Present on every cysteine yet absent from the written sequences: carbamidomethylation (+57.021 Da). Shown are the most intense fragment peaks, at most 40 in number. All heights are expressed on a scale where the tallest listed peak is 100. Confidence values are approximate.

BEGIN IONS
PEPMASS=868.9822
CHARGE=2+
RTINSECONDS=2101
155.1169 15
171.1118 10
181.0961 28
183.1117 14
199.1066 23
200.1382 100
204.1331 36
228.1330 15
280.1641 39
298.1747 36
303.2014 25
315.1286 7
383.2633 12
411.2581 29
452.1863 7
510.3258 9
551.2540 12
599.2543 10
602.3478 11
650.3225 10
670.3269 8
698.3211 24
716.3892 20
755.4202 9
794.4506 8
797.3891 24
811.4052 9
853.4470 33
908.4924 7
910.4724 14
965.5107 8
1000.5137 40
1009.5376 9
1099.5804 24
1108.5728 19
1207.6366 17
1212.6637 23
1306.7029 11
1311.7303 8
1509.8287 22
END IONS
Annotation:
y2	204.1331
y3	303.2014
y6	602.3478
y7	716.3892
y8	853.4470
y9	1000.5137
y10	1099.5804
y11	1212.6637
y12	1311.7303
y14	1509.8287
y14²⁺	755.4202
b2	228.1330
a2	200.1382
int PT-CO	171.1118
int PT-H2O	181.0961
int PT	199.1066
int PTV-H2O	280.1641
int PTV	298.1747
int NGE(+14.02)	315.1286
int IPTV	411.2581
int HNGE(+14.02)	452.1863
int PTVLV	510.3258
Shortlist:
* NIPTVLVFHNGE(+14.02)VVGK: 85%
Modified residues: methylation on E12
Elemental formula: C80H129N21O22
Calculated mass: 1735.9621 Da
Precursor mass error: -7.1 ppm
Intensity explained: 71%
From protein: Thioredoxin (Fjoh_1343, A5FK98)
Position in protein: 72-87
Taxon: Flavobacterium johnsoniae
Observed mass: 1735.950 Da
Residues the ladder does not order: N1-I2, P3-T4, G11-V13, G15-K16

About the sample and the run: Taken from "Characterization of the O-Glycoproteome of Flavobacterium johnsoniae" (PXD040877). Material from Flavobacterium johnsoniae UW101 was analysed. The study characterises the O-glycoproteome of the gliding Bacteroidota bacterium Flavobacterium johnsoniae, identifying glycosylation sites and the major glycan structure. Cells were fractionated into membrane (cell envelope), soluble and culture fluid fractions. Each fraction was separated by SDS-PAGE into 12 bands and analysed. Sample conditions: strain: UW101; material: soluble fraction; extract: SDS-PAGE gel bands, trypsin digest. Protease for the digest: trypsin. Mass spectrometer used: Orbitrap Fusion Lumos.